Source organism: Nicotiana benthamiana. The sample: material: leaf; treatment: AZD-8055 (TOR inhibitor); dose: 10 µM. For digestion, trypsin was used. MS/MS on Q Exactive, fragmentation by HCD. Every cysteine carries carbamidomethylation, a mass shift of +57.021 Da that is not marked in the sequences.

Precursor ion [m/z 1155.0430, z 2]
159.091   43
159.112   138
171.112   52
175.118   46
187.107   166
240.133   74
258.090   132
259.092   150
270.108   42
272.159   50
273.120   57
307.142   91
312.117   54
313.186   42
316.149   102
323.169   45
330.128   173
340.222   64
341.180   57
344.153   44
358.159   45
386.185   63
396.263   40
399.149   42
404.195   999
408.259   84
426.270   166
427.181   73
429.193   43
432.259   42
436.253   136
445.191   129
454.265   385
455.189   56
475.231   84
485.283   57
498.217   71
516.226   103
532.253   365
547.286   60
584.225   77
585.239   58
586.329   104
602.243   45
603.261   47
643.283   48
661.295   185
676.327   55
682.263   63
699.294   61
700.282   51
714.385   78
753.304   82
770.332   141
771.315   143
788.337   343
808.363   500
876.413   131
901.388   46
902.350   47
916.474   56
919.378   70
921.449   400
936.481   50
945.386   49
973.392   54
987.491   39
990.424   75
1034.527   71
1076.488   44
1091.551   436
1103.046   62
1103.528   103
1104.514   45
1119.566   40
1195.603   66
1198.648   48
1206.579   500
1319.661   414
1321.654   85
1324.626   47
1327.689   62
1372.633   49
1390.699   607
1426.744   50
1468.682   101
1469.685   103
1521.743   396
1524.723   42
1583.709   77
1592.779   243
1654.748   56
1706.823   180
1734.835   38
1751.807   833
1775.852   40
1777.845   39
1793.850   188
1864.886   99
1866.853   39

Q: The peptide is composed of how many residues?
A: 22 amino acid residues.

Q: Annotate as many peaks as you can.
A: a2 at 159.112 | internal GI at 171.112 | b2 at 187.107 | internal PC at 258.090 | internal EE at 259.092 | internal ASN at 273.120 | y2 at 307.142 | internal EEA-18 at 312.117 | b3 at 316.149 | internal EEA at 330.128 | internal ASNA at 344.153 | internal VEE at 358.159 | y3-18 at 386.185 | y3 at 404.195 | b4-18 at 427.181 | internal VEEA at 429.193 | b4 at 445.191 | y4 at 475.231 | b5-18 at 498.217 | b5 at 516.226 | y5 at 532.253 | b6 at 603.261 | y6-18 at 643.283 | y6 at 661.295 | b7-18 at 699.294 | b7-17 at 700.282 | b8-18 at 770.332 | b8-17 at 771.315 | b8 at 788.337 | y7 at 808.363 | b9-17 at 902.350 | b9 at 919.378 | y8 at 921.449 | b10-17 at 973.392 | b10 at 990.424 | y9 at 1034.527 | y10 at 1091.551 | y11 at 1206.579 | y12 at 1319.661 | y13 at 1390.699 | y14 at 1521.743 | y15 at 1592.779 | y16 at 1706.823 | y17-18 at 1775.852 | y17 at 1793.850 | y18 at 1864.886

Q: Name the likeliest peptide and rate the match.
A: SVEEASNAMALDGIIFEGAPCK (confident)

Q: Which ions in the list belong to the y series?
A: y2, y3, y4, y5, y6, y7, y8, y9, y10, y11, y12, y13, y14, y15, y16, y17 and y18.

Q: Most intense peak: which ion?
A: The ion y3 accounts for m/z 404.195: the last 3 residues (PCK), charge 1+.

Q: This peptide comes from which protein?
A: Splicing factor U2af large subunit (LOC104225338, A0A1U7WL67, Nicotiana sylvestris), residues 292 to 313 (shared; other genes: 2).